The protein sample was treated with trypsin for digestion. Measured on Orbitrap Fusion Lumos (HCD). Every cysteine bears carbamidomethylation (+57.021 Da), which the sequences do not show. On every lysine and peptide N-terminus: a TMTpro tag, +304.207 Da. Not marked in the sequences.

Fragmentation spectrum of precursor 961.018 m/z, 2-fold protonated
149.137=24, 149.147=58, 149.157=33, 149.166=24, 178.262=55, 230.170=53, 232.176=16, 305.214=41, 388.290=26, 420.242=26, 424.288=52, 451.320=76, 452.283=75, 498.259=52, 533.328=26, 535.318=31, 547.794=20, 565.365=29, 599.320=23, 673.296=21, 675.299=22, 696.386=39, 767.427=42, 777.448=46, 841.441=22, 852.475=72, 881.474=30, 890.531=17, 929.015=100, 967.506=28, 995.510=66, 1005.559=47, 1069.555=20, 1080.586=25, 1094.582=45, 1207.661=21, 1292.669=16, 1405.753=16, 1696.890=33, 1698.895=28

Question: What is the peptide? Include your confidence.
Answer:
- FM(+15.99)IELDGTENK, 99%

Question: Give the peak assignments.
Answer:
whole tag: 305.214
a1: 424.288
y1: 451.320
b1: 452.283
b2-CH4SO: 535.318
y2: 565.365
b2: 599.320
y4-H2O: 777.448
b4: 841.441
y5: 852.475
b5-CH4SO: 890.531
parent-CH4SO²⁺: 929.015
y6: 967.506
b6-CH4SO: 1005.559
b6: 1069.555
y7: 1080.586
b9-CH4SO: 1292.669
y10-CH4SO: 1405.753